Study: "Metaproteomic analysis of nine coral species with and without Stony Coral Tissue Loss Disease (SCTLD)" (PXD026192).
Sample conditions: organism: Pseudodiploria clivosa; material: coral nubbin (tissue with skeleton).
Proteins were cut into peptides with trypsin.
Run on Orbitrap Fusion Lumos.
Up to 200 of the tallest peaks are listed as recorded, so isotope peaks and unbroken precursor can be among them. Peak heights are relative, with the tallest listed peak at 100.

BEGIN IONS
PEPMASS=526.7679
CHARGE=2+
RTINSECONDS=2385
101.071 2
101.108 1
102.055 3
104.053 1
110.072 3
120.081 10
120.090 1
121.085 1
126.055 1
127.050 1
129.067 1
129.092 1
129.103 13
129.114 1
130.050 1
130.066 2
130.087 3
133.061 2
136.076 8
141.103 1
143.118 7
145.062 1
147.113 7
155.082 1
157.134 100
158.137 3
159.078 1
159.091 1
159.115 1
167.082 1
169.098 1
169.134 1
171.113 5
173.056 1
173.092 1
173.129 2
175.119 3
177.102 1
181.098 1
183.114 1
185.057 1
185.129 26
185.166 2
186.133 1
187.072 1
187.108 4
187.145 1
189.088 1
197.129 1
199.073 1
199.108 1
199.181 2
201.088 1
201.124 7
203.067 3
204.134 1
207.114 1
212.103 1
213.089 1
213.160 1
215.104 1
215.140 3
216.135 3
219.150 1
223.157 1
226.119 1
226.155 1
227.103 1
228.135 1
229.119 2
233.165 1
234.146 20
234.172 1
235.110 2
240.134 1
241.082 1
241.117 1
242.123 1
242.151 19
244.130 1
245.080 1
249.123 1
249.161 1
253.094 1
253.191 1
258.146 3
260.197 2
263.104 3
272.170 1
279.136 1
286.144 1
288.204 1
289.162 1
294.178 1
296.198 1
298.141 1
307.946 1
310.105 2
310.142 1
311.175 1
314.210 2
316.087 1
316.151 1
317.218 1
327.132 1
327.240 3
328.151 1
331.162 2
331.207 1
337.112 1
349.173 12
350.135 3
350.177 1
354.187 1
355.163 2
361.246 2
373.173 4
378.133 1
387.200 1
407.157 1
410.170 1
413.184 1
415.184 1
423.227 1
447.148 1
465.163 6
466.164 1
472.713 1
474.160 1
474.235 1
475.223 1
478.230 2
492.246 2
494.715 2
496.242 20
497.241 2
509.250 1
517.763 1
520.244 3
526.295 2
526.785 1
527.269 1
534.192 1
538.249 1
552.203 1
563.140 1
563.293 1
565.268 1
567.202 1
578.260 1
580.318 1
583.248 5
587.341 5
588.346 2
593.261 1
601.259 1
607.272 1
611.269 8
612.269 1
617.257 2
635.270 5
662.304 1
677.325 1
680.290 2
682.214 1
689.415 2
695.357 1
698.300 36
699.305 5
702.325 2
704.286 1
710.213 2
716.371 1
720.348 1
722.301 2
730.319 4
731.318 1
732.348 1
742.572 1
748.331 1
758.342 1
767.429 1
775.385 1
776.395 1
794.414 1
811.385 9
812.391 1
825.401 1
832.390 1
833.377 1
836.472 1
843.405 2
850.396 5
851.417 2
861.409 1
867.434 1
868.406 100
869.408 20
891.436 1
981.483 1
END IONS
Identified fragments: 147.113 y1 | 234.146 y2 | 349.173 y3 | 496.242 y4 | 611.269 y5 | 698.300 y6 | 811.385 y7 | 868.406 y8 | 981.483 y9 | 185.129 b2 | 242.151 b3 | 129.103 y1-18 | 130.087 y1-17 | 216.135 y2-18 | 331.162 y3-18 | 478.230 y4-18 | 593.261 y5-18 | 680.290 y6-18 | 850.396 y8-18 | 157.134 a2 | 517.763 prec-18^2 | 143.118 int IG-28 | 171.113 int IG | 173.129 int LS-28 | 183.114 int LS-18 | 185.057 int SN(deam)-18 | 201.124 int LS | 203.067 int SN(deam) | 235.110 int N(deam)F-28 | 240.134 int GLS-18 | 258.146 int GLS | 263.104 int N(deam)F | 298.141 int LSN(deam)-18 | 316.151 int LSN(deam) | 350.135 int SN(deam)F | 373.173 int GLSN(deam) | 378.133 int N(deam)FN(deam) | 465.163 int SN(deam)FN(deam) | 101.108 K immonium | 120.081 F immonium | 121.085 F immonium isotope | 158.137 a2 isotope | 186.133 b2 isotope | 350.177 y3 isotope | 466.164 int SN(deam)FN(deam) isotope | 497.241 y4 isotope | 612.269 y5 isotope | 699.305 y6 isotope | 812.391 y7 isotope | 869.408 y8 isotope
Putative peptide: AIGLSN(deam)FN(deam)SK, 99%
Chemical formula: C46H73N11O17 | Calculated mass: 1051.5186 Da | Explained intensity: 72% | Bond coverage: 9 of 9 | Observed mass: 1051.521 Da | Order not shown by the fragments: none